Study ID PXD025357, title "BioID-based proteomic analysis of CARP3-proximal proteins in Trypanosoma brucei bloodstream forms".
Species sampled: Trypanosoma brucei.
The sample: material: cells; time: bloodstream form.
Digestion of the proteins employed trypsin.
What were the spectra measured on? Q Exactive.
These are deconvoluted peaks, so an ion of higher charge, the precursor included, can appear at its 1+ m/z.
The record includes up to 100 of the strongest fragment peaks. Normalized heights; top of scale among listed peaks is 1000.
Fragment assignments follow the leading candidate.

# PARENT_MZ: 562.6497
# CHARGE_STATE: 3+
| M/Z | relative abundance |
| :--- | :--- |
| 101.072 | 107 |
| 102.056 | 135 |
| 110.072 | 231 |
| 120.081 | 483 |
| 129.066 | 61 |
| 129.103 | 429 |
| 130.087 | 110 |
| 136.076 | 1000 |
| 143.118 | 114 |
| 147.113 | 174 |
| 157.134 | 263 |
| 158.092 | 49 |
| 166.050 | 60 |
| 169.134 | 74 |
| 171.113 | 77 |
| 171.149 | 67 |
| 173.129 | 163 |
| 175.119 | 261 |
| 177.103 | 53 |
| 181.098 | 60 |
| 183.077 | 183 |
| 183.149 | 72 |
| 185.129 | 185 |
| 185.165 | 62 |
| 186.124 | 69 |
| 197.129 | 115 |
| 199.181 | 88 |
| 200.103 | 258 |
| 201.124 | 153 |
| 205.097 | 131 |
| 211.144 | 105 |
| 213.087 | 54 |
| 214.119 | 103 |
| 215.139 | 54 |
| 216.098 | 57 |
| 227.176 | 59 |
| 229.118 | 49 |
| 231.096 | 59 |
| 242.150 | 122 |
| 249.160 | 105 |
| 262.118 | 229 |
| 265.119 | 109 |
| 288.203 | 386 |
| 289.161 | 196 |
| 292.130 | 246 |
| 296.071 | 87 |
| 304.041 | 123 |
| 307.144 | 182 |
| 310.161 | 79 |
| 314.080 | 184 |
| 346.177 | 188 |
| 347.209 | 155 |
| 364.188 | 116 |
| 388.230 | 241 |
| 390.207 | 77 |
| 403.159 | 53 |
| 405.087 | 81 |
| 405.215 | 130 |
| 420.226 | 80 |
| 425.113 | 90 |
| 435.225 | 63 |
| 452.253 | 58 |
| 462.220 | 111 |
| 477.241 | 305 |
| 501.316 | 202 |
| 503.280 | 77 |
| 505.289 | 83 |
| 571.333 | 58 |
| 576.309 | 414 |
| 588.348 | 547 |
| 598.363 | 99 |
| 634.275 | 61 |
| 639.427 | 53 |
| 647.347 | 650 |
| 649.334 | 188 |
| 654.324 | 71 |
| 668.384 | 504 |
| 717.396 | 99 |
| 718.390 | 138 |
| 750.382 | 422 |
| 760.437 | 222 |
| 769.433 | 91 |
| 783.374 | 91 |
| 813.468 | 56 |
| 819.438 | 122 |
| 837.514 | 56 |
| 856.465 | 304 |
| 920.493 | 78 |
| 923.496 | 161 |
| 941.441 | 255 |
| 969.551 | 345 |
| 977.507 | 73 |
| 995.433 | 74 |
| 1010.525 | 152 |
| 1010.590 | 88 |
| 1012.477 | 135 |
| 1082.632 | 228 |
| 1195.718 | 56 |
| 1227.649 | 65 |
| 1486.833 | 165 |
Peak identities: y1 +R at 175.119, y5 at 571.333, y6 +P at 668.384, y7 +T at 769.433, y8 +S at 856.465, y9 +L at 969.551, y10 +I at 1082.632, y11 +I at 1195.718, y11 2+ at 598.363, y13 +YQ at 1486.833, b2 +AQ at 200.103, b6 at 717.396, y1-NH3 at 158.092, y8-NH3 2+ at 420.226, b2-NH3 at 183.077, int. YQI at 405.215, imm. Q at 101.072, imm. Y at 136.076
Proposed peptide: AQYQIILSTPGKNPR
Estimated probability: 0.99
Formula: C75H124N22O22; Calculated mass: 1684.9261 Da; Mass error: +0.7 ppm; Backbone bonds with an ion: 9 of 14; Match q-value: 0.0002; From protein: Calpain-like cysteine peptidase, putative cysteine peptidase, Clan CA, family C2, putative (TB927.1.2100, Q4GZ11); Organism: Trypanosoma brucei; Measured neutral mass: 1684.927 Da; Order not fixed by the main ion series: A1-Q2, Y3-Q4, G11-P14